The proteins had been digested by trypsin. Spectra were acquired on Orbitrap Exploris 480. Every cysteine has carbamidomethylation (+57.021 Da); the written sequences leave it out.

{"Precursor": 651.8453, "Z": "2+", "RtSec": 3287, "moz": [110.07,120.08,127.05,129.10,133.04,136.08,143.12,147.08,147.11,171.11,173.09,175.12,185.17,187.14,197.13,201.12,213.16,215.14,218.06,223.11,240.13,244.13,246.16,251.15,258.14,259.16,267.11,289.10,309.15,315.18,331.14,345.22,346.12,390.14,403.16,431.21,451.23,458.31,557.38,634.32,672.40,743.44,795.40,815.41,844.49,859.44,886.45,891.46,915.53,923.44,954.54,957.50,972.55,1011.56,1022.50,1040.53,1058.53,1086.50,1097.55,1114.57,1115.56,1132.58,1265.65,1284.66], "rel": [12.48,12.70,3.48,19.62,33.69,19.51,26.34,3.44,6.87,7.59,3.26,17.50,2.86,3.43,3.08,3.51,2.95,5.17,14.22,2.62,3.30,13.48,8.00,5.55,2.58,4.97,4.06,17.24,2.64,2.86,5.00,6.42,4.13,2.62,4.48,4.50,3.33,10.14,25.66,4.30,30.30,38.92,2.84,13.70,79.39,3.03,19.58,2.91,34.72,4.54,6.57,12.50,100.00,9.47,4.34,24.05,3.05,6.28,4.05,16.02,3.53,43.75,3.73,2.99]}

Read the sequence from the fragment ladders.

The 2+ precursor ion, m/z 651.8453, has neutral mass 1301.676 Da.

y ladder, starting at 19.018 for water plus a proton, read from the C-terminus:
y1 175.12: +156.10 = R
y2 246.16: +71.04 = A
y3 345.22: +99.06 = V
y4 458.31: +113.09 = L/I
y5 557.38: +99.07 = V
y6 672.40: +115.02 = D
y7 743.44: +71.04 = A
y8 844.49: +101.05 = T
y9 915.53: +71.04 = A
y10 972.55: +57.02 = G
y11 1132.58: +160.03 = C(+57.02)
From the final y ion to the whole peptide (MH+): 170.10 = a gap that may be A + V, or G + L/I (this step gives no order)

Reading from the N-terminal end, the b series starts at a proton (1.007):
b2 171.11: +170.10 = a gap that may be A + V, or G + L/I (this step gives no order)
b3 331.14: +160.03 = C(+57.02)

Partial sequence: <170.10>CGATADVLVAR. Mass does not tell L from I, so L stands for either.

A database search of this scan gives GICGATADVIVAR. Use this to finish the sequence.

- GI: calculated 170.106, observed 170.10
The peptide's calculated mass is 1301.676 Da.

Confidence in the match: very strong, 99%
What each peak is:
972.55: y10
844.49: y8
1132.58: y11
743.44: y7
915.53: y9
133.04: imm(C(cam))
672.40: y6
143.12: a2
557.38: y5
175.12: y1
289.10: internal-CGA
1114.57: y11-H2O
218.06: internal-CG
244.13: internal-ATA
458.31: y4
246.16: y2
171.11: b2
954.54: y10-H2O
345.22: y3
331.14: b3
1115.56: y11-NH3
173.09: internal-AT
213.16: internal-VI
185.17: internal-VI-CO
390.14: internal-CGAT